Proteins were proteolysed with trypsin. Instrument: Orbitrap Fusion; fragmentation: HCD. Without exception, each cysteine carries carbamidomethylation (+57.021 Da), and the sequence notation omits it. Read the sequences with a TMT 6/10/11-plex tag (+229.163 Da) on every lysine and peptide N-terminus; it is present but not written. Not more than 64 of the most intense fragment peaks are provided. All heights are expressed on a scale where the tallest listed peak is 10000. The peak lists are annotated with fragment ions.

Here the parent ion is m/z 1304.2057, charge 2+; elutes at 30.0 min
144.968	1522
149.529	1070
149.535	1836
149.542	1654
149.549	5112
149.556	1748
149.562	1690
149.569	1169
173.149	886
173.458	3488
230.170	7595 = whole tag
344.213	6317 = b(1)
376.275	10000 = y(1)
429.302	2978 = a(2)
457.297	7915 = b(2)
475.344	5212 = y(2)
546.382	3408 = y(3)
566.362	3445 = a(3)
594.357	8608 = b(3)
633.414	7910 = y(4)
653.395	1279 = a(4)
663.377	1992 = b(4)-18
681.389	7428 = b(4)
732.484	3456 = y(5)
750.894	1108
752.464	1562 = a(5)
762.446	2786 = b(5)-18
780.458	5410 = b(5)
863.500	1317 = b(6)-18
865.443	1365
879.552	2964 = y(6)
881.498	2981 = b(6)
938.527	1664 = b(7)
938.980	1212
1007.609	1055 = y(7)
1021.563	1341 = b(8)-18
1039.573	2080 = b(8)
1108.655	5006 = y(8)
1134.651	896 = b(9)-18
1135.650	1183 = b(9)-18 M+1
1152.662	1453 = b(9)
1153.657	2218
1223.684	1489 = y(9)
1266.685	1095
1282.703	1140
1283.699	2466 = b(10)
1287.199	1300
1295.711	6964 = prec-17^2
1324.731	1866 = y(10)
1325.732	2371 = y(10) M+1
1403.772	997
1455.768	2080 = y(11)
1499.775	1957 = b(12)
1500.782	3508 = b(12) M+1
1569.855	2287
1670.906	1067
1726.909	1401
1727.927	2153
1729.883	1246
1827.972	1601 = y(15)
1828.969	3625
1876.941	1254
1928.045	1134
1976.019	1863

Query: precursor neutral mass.
The m/z less the proton mass (1.00728), all multiplied by 2, is 2606.397 Da.

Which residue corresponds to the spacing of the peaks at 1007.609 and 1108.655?
The spacing comes out at 101.046. That corresponds to threonine (T), residue mass 101.048.

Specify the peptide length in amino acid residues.
Peptide length = 20 residues.

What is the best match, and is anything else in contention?
NLHSVTGTLMTDTQFVSAVK, highly likely, 90%

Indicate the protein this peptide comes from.
A-kinase anchor protein 3 (AKAP3, O75969), residues 340 to 359.

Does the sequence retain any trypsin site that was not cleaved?
No site was missed.

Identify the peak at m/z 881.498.
The annotation at m/z 881.498 is b(6), which stands for the first 6 residues (NLHSVT), charge 1+.